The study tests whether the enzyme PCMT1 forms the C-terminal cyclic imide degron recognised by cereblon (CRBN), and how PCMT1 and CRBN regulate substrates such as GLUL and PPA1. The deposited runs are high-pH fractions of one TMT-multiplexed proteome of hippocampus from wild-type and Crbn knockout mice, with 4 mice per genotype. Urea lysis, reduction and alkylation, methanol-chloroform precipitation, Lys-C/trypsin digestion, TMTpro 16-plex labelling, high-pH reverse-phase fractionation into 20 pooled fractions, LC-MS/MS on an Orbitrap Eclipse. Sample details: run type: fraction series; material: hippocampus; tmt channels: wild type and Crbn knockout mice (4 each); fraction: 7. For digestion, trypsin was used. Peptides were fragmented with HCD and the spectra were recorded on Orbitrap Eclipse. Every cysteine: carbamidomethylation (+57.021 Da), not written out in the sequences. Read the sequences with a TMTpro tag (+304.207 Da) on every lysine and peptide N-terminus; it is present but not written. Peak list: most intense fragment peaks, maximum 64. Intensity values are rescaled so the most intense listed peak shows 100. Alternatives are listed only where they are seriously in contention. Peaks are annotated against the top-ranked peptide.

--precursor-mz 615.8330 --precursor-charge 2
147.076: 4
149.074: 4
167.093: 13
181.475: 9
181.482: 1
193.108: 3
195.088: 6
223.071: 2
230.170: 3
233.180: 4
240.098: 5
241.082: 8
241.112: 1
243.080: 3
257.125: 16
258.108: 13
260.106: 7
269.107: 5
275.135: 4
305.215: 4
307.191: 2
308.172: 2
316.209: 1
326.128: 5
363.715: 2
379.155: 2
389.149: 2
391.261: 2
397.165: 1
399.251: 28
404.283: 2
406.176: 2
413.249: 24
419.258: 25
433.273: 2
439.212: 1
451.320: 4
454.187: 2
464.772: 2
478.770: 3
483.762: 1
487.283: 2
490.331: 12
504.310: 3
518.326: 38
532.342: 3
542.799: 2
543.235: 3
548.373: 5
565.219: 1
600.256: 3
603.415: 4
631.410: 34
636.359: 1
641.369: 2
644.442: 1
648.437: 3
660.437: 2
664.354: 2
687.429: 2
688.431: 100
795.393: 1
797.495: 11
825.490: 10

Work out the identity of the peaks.
147.076 = y1; 167.093 = int GH-CO; 195.088 = int GH; 241.112 = int HM-CO; 257.125 = y2-H2O; 258.108 = y2-NH3; 260.106 = int MQ; 269.107 = int HM; 275.135 = y2; 305.215 = whole tag; 308.172 = int LGH; 326.128 = int GHM; 389.149 = y3-NH3; 391.261 = a1; 397.165 = int HMQ; 406.176 = y3; 413.249 = b5++; 419.258 = b1; 439.212 = int LGHM; 454.187 = int GHMQ; 478.770 = b6++; 490.331 = a2; 518.326 = b2; 542.799 = b7++; 543.235 = y4; 600.256 = y5; 603.415 = a3; 631.410 = b3; 660.437 = a4; 688.431 = b4; 797.495 = a5; 825.490 = b5

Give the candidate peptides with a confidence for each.
1. NVLGHMQQ, probability 99%